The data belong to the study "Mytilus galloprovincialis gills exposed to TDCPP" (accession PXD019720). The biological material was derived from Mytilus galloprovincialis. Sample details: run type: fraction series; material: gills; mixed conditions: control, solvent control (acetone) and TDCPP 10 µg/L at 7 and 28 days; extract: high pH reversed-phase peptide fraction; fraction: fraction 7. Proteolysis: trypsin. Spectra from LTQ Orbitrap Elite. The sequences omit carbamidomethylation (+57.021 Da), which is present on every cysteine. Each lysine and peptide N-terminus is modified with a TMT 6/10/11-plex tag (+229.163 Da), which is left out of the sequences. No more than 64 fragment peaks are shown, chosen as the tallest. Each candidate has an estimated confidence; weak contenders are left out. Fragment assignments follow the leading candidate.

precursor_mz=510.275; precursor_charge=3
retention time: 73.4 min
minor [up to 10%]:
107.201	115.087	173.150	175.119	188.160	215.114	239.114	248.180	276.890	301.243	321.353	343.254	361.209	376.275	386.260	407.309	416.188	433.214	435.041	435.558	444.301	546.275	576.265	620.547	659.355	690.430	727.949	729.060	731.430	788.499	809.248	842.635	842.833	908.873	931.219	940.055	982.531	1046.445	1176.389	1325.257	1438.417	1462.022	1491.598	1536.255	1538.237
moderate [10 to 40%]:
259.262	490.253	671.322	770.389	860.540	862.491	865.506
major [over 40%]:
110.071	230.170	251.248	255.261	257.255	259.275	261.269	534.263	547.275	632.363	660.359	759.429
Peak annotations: 175.119 -> y(1)+, 433.214 -> y(4)+, 534.263 -> y(5)+, 671.322 -> y(6)+, 770.389 -> y(7)+, 361.209 -> b(1)+, 490.253 -> b(2)+, 547.275 -> b(3)+, 660.359 -> b(4)+, 759.429 -> b(5)+, 215.114 -> y(2)-NH3+, 416.188 -> y(4)-NH3+, 632.363 -> a(4)+, 731.430 -> a(5)+, 110.071 -> immonium H, 230.170 -> intact tag
Rank 1: MEGLVVHTNSGR (almost certain, 99%)
Elemental formula: C61[13C]4H110N19[15N]O20S; Bond coverage: 9 of 11; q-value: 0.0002; Observed mass: 1527.803 Da; Order taken from the database: N9-G11